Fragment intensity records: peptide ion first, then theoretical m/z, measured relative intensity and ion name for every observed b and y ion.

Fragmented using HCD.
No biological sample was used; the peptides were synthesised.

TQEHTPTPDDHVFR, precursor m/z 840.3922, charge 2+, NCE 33
175.119 8 y1
230.114 9 b2
322.187 4 y2
359.156 5 b3
421.256 3 y3
496.215 19 b4
558.315 36 y4
592.788 2 y10(2+)
597.263 32 b5
661.318 7 y11(2+)
673.342 15 y5
725.839 3 y12(2+)
795.363 4 b7
885.421 14 y7
986.469 4 y8
1007.443 2 b9
1083.522 100 y9
1122.470 7 b10
1184.569 21 y10
1321.628 4 y11
1450.671 3 y12

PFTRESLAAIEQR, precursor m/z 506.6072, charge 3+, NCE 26
175.119 5 y1
245.128 6 b2
251.642 2 b4(2+)
273.156 18 y4(2+)
303.178 30 y2
308.674 9 y5(2+)
316.164 4 b5(2+)
344.193 7 y6(2+)
346.176 1 b3
359.680 20 b6(2+)
416.222 30 b7(2+)
432.220 61 y3
451.740 43 b8(2+)
487.259 32 b9(2+)
502.277 4 b4
543.801 5 b10(2+)
545.304 60 y4
586.823 3 y10(2+)
608.322 4 b11(2+)
616.341 71 y5
631.320 3 b5
637.347 76 y11(2+)
687.378 46 y6
710.881 100 y12(2+)
718.352 16 b6
800.462 3 y7
831.436 28 b7
887.495 2 y8
902.473 25 b8
973.510 29 b9
1086.594 2 b10

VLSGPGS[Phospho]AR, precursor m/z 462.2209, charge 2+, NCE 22
175.119 1 y1
213.160 49 b2
246.156 3 y2
284.118 7 y5(2+)
300.192 8 b3
312.629 2 y6(2+)
356.145 23 y7(2+)
357.213 2 b4
412.687 10 y8(2+)
470.176 1 y4
567.229 13 y5
624.250 16 y6
711.282 100 y7
824.366 6 y8

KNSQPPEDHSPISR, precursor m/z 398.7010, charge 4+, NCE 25
175.119 2 y1
229.622 2 b4(2+)
236.648 5 y4(2+)
243.145 3 b2
262.151 4 y2
280.164 2 y5(2+)
330.177 4 b3
346.505 2 y9(3+)
348.693 2 y6(2+)
375.235 1 y3
378.856 24 y10(3+)
406.206 6 y7(2+)
458.236 22 b4
470.728 14 y8(2+)
472.288 10 y4
519.254 100 y9(2+)
555.289 1 b5
559.320 5 y5
567.781 37 y10(2+)
696.379 3 y6
811.406 2 y7

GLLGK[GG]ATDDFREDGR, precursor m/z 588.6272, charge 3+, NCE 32
171.113 11 b2
175.119 1 y1
232.140 26 y2
284.197 3 b3
341.218 1 b4
347.167 2 y3
390.193 38 y6(2+)
447.707 8 y7(2+)
476.210 2 y4
505.220 2 y8(2+)
555.744 12 y9(2+)
583.356 2 b5
591.263 41 y10(2+)
712.332 20 y11(2+)
740.842 100 y12(2+)
779.379 4 y6
797.384 41 y13(2+)
894.406 2 y7

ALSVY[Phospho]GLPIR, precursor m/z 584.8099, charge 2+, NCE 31
175.119 8 y1
185.128 24 b2
272.160 11 b3
288.203 1 y2
385.256 44 y3
449.233 24 y7(2+)
492.749 30 y8(2+)
498.340 5 y4
549.291 2 y9(2+)
555.361 35 y5
798.391 100 y6
897.459 22 y7
984.491 62 y8

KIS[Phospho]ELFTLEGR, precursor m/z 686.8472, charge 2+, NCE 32
175.119 15 y1
232.140 55 y2
242.186 62 b2
361.183 22 y3
474.267 22 y4
538.227 9 b4
575.315 47 y5
651.311 5 b5
722.383 100 y6
835.467 67 y7
964.510 87 y8
1131.508 40 y9
1141.554 6 b9

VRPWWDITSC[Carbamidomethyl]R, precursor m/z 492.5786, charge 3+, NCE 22
175.119 4 y1
256.177 13 b2
262.118 12 y4(2+)
318.660 10 y5(2+)
335.150 3 y2
363.198 11 b5(2+)
420.711 25 b6(2+)
422.182 33 y3
477.253 20 b7(2+)
523.229 100 y4
527.777 13 b8(2+)
539.309 12 b4
610.779 5 y9(2+)
636.313 22 y5
725.388 10 b5
751.340 21 y6
840.415 63 b6
953.499 9 b7

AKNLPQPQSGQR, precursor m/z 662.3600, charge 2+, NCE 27
200.139 14 b2
314.182 10 b3
427.266 29 b4
449.230 5 y8(2+)
652.378 10 b6
672.342 24 y6
897.454 100 y8
1010.538 10 y9
1124.581 19 y10